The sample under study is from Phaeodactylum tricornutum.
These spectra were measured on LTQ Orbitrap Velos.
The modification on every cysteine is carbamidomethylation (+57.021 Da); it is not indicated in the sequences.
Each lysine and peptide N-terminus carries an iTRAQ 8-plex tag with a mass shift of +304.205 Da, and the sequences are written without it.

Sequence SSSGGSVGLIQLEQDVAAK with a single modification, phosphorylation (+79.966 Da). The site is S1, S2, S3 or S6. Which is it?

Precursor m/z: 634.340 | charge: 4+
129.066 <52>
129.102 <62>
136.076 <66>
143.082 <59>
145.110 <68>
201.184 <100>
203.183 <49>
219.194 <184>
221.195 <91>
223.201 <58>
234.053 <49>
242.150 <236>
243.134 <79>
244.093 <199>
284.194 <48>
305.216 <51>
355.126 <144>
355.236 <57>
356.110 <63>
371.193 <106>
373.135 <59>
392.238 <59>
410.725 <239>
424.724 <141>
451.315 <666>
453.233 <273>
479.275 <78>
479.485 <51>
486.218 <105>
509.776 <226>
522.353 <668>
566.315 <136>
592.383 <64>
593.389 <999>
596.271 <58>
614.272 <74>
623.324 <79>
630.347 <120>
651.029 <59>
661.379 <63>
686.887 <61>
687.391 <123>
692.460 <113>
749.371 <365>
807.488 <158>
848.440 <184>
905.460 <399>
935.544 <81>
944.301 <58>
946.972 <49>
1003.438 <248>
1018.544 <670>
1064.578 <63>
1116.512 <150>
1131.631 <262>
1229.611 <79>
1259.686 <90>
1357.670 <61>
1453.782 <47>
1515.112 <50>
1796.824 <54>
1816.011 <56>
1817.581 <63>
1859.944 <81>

The residue carrying it is S6: SSSGGS[Phospho]VGLIQLEQDVAAK. Checked against b3+ at 566.315 and b4+ at 623.324: S6 fits, no fit for S3. S6 accounts for b2+ at 479.275, b3+ at 566.315 and b4+ at 623.324, which S2 cannot do. b2+ at 479.275, b3+ at 566.315 and b4+ at 623.324 will fit S6 but will not fit S1.

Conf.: 0.90
Competing matches: SSS[Phospho]GGSVGLIQLEQDVAAK [0.10]
Interpreted peaks under the best match: y3+ = 593.39; b9-H3PO4+ = 1018.54; y2+ = 522.35; y1+ = 451.32; b8-H3PO4+ = 905.46; b6-H3PO4+ = 749.37; b10-H3PO4+ = 1131.63; b8+ = 1003.44; internal IQ = 242.15; internal QD = 244.09; b7-H3PO4+ = 848.44; y5+ = 807.49; b9+ = 1116.51; internal EQD-H2O = 355.13; b3+ = 566.32; y4+ = 692.46; internal QLE = 371.19; internal LEQD = 486.22; b11-H3PO4+ = 1259.69; y6+ = 935.54; b10+ = 1229.61; internal LE = 243.13; b4+ = 623.32; b2+ = 479.28; y7+ = 1064.58; b11+ = 1357.67; internal AA = 143.08; b1+ = 392.24; internal EQD = 373.14; internal LIQ = 355.24; whole tag = 305.22; internal GLI = 284.19